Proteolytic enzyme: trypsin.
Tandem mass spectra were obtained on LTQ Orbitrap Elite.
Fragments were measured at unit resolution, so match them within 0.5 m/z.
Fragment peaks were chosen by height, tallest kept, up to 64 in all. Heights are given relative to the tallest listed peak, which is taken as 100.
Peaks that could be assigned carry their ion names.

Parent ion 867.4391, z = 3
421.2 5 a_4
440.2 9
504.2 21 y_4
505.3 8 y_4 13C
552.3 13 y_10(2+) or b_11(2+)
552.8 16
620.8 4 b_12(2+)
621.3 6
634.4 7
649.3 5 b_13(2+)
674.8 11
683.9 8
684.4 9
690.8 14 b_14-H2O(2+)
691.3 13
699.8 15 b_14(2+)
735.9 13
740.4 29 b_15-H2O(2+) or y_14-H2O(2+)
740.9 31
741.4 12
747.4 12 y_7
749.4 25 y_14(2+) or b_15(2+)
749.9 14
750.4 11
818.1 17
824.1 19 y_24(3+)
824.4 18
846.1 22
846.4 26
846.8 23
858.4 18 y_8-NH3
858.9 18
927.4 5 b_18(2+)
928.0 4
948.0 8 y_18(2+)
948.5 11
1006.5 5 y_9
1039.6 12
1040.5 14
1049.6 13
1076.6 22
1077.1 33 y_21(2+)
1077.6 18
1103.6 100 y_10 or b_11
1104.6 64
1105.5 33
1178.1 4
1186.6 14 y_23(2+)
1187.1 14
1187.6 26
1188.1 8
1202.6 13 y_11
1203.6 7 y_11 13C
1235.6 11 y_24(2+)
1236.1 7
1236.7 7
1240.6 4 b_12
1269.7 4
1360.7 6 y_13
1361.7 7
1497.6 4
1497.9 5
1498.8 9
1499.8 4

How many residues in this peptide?
Length: 25 residues.

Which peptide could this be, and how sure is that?
MPGYGTVNLGLHGTVPMQGSVPM[Oxidation]LK, 95%

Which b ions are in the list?
b12, b13, b14 and b18.

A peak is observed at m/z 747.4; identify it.
m/z 747.4 is assigned as y_7, that is, the last 7 residues (GSVPMLK), charge 1+.

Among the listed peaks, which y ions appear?
y4, y7, y9, y11, y13, y18, y21, y23 and y24.